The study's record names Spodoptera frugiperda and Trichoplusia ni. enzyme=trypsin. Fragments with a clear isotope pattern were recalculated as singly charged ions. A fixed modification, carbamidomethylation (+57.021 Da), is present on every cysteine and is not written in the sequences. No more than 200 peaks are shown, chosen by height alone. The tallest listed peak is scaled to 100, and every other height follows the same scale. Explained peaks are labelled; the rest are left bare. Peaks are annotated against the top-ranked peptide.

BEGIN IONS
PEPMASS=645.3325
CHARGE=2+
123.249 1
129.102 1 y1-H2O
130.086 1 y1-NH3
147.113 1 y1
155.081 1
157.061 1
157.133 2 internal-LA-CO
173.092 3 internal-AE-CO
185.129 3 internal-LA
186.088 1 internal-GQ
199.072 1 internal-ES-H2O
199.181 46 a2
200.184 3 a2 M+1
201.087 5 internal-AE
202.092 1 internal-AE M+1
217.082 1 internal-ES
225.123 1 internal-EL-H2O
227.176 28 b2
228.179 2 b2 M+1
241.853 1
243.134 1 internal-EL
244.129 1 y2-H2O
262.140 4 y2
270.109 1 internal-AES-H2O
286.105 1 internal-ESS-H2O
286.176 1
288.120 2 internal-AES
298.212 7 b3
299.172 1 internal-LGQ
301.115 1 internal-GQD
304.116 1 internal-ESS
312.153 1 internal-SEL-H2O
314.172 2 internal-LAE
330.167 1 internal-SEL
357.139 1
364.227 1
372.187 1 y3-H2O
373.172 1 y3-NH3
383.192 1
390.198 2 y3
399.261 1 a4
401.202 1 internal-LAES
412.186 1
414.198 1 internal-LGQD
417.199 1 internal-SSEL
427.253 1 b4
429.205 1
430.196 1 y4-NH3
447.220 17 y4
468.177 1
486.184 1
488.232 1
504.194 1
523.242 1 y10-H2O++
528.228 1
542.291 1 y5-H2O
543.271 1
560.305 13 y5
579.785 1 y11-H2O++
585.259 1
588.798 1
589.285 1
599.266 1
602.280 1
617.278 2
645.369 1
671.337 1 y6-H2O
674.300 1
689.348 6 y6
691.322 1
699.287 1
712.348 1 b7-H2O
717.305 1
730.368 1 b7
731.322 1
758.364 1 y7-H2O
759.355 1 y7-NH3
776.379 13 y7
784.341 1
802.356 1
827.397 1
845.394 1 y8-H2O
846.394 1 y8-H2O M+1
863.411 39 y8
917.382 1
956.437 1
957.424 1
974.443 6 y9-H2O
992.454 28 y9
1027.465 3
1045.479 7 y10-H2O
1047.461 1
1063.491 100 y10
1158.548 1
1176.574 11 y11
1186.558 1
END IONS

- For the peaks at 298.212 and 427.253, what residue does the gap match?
  A gap of 129.041 fits glutamate (E), residue mass 129.043.

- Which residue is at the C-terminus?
  K, that is, lysine.

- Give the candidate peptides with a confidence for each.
  LLAESSELGQDK
How sure: 99%
Other contenders: none close

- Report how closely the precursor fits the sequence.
  Referenced to the computed m/z of 645.3328, the error is -0.5 ppm.

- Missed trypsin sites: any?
  Missed cleavages: none.

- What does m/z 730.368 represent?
  What appears at m/z 730.368 is b7, namely the first 7 residues (LLAESSE), charge 1+.

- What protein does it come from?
  SFRICE_005175 (SFRICE_005175, A0A2H1WQT2, Spodoptera frugiperda), residues 134 to 145; the same sequence is also encoded elsewhere (other genes: 2).